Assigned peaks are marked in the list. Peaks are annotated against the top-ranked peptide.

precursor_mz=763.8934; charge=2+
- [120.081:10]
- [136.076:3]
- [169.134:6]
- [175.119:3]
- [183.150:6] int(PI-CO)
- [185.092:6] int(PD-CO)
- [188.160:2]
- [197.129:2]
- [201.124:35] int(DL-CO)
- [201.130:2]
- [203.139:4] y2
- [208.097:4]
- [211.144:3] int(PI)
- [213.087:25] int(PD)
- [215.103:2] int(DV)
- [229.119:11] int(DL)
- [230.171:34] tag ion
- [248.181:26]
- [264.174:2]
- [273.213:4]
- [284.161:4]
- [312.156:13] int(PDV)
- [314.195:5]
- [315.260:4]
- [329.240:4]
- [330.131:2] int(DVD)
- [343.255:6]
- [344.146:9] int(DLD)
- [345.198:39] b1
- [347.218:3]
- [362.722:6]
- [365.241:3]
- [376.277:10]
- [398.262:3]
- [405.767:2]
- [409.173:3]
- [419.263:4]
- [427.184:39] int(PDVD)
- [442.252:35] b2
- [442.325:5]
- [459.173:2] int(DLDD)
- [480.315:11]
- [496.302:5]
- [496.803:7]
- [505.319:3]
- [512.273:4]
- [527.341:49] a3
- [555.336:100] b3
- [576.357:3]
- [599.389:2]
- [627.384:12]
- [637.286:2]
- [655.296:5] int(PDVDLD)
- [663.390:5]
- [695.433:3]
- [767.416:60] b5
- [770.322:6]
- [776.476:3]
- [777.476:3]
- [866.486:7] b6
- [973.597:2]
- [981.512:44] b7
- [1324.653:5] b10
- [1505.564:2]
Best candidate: (tmt)-DPIPDVDLDDLA
Chance of being right: 0.99
Mods: a TMT 6/10/11-plex tag on the N-terminus | Formula: C64[13C]4H108N13[15N]O25 | Precursor error: +0.5 ppm | Matched intensity: 72% | Bond coverage: 7 of 11 | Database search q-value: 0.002 | Protein match: phosphatidate phosphatase (Lpin2, A0A0G2JY62) | Location: 921-932 | Taxon: Rattus norvegicus | Measured neutral mass: 1525.772 Da | Order not fixed by the main ion series: P4-D5, L8-D10, L11-A12

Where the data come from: The sample was obtained from Rattus norvegicus. Enzyme: trypsin. Instrument: Orbitrap Fusion; fragmentation: HCD.